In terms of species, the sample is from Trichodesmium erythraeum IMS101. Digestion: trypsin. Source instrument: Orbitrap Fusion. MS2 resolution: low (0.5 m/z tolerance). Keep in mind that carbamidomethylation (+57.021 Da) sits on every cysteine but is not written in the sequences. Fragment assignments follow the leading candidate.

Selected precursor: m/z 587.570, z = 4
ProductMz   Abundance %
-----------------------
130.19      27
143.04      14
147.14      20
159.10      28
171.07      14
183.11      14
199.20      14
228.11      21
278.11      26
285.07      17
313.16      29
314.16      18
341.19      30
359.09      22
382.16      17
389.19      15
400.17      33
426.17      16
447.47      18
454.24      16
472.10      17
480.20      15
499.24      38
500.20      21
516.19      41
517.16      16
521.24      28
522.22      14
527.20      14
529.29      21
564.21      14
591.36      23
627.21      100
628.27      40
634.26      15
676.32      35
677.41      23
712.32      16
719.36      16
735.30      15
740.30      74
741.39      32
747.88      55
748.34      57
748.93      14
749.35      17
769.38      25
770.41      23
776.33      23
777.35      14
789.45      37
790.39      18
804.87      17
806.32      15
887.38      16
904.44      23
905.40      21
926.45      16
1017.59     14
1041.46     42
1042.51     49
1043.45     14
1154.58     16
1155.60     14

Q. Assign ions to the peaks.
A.
ion	m/z
y1+ +K	147.14
y2+ +M	278.11
y5+ +IAE	591.36
y6+ +Q	719.36
y7+ +G	776.33
y8+ +Q	904.44
y9+ +H	1041.46
y9++	521.24
y10+ +L	1154.58
y11++ +I	634.26
y13+++ +GI	480.20
y14++ +G	748.34
y15++ +L	804.87
b2+ +HF	285.07
b2++	143.04
b3+ +D	400.17
b4+ +V	499.24
b5+ +Q	627.21
b6+ +L	740.30
y8-NH3+	887.38
b3-H2O+	382.16
b17-H2O++	926.45
a6+	712.32
y3-H2O+ or y7++	389.19
b5+ 13C	628.27
b6+ 13C	741.39
y7+ 13C	777.35
y10+ 13C	1155.60

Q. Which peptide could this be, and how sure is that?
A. HFDVQLLGGIILHQGQIAEMK
Probability: 0.99
Not ruled out: none in contention

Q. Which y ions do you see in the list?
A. y1, y2, y5, y6, y7, y8, y9, y10, y11, y13, y14 and y15.

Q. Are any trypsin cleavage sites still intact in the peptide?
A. None.

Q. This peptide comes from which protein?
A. Protein translocase subunit SecA (secA, Q10VW7), residues 86 to 106.

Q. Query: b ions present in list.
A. b2, b3, b4, b5 and b6.